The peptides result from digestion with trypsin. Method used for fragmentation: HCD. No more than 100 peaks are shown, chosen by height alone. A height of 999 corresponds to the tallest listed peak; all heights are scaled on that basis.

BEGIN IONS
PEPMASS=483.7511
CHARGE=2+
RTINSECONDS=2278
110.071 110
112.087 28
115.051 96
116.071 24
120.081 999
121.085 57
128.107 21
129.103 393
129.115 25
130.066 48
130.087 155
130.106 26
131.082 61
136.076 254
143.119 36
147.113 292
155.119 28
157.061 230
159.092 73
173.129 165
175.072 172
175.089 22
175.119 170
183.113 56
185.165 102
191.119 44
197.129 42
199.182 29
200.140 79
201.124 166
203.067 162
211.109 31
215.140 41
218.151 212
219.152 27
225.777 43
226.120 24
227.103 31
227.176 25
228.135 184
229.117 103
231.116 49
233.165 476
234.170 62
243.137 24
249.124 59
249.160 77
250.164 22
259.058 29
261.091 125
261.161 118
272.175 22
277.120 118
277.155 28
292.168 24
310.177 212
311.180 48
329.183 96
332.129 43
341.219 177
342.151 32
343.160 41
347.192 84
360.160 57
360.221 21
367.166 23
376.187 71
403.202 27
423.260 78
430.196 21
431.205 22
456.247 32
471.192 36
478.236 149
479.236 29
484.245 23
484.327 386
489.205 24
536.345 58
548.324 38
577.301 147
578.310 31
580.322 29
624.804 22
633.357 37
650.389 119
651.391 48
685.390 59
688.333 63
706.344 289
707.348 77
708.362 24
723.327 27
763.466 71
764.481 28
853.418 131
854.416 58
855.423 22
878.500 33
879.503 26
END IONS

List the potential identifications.
1. LFEVMEAK, probability 99%

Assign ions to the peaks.
120.081: immonium F, 121.085: immonium F M+1, 129.103: y1-H2O, 130.087: y1-NH3, 147.113: y1, 200.140: y2-H2O, 201.124: y2-NH3, 218.151: y2, 219.152: y2 M+1, 233.165: a2, 234.170: a2 M+1, 261.161: b2, 329.183: y3-H2O, 332.129: internal MEA, 342.151: internal EVM-H2O, 347.192: y3, 360.160: internal EVM, 376.187: internal FEV, 478.236: y4, 479.236: y4 M+1, 489.205: internal EVME, 577.301: y5, 688.333: y6-H2O, 706.344: y6, 707.348: y6 M+1, 853.418: y7, 854.416: y7 M+1, 855.423: y7 M+2

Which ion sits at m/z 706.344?
m/z 706.344 is labelled y6, which refers to the last 6 residues (EVMEAK), charge 1+.